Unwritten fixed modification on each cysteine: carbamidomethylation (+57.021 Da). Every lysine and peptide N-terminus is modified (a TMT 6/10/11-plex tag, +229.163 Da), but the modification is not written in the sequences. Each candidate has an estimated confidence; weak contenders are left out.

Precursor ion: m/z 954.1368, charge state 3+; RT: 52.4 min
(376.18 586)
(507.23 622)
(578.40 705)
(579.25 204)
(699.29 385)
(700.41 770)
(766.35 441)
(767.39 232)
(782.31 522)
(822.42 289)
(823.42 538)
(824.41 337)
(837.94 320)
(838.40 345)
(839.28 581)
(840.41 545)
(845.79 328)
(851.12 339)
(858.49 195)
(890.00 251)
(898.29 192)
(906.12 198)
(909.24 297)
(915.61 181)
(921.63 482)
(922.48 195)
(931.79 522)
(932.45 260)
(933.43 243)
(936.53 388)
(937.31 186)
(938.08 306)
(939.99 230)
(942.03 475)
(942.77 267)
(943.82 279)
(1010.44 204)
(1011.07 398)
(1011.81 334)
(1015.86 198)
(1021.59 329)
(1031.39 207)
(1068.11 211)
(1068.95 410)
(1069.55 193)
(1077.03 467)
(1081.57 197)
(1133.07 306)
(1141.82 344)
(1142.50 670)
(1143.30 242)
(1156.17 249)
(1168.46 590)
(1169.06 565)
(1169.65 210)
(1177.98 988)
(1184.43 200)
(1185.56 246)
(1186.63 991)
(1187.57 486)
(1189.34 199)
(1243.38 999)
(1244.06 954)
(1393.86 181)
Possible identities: {"N[+0.9840]GQAVGTNTIGSSEACMLGGM[+15.9949]AMK": "tentative, 55%", "NGQ[+0.9840]AVGTNTIGSSEACM[+15.9949]LGGMAMK": "doubtful, 20%", "NGQAVGTNTIGSSEACMLGGM[+15.9949]AMK isolated at M+1": "doubtful, 10%"}
Observed mass: 2859.389 Da
Assigned peaks (first sequence):
376.18 → y1+
507.23 → y2+
578.40 → y3+
579.25 → y3+ 13C
700.41 → b5+ or b13-H2O++
766.35 → y12++
782.31 → y5+
822.42 → y6-NH3+
837.94 → y14++
839.28 → y6+
858.49 → b7+
1011.81 → b18++
1068.95 → b20++
1133.07 → b21-H2O++
1142.50 → b21++
1168.46 → b22-H2O++ or b10-H2O+
1177.98 → b22++
1186.63 → b10+
1187.57 → b10+ 13C

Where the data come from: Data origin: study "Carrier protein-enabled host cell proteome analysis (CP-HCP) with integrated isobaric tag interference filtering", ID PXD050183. Organism(s): Escherichia coli. The study tests how a high-abundance recombinant protein (BSA) interferes with quantification of E. coli host cell proteins in TMT-multiplexed carrier-proteome experiments. It compares MS2 and MS3 (SPS with real-time search) acquisition methods and introduces an interference detection channel to flag co-isolation and co-fragmentation. Sample details: strain: DH5-alpha; material: cell lysate digest; medium: LB broth. The protein sample was treated with trypsin for digestion. Fragmentation by CID; spectra measured on Orbitrap Fusion. Fragment tolerance: 0.5 m/z.